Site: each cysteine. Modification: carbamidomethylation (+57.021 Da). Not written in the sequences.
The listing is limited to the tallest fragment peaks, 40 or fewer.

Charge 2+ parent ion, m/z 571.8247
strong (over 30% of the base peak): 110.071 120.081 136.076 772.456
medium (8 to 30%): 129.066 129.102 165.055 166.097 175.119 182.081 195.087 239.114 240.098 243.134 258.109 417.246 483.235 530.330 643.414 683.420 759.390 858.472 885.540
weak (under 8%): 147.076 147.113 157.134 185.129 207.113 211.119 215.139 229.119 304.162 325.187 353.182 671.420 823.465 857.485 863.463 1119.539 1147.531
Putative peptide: EQIEIILER, 99%
Elemental formula: C50H87N13O17
Calculated mass: 1141.6343 Da
Share of listed intensity explained: 29%
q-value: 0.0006
From protein: Arginine repressor (argR, A0A857DHY0)
Protein positions: 136-144
Taxon: Dehalobacter restrictus
Measured neutral mass: 1141.635 Da
Explained peaks: 175.119 -> y1 | 240.098 -> b2-H2O | 258.109 -> b2 | 304.162 -> y2 | 353.182 -> b3-H2O | 417.246 -> y3 | 530.330 -> y4 | 643.414 -> y5 | 772.456 -> y6 | 885.540 -> y7

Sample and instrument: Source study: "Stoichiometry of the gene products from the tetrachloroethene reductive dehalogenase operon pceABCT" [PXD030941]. The sample was prepared from Dehalobacter restrictus. Enzyme used for proteolysis: trypsin. MS2 spectra: HCD, acquired on Orbitrap Exploris 480.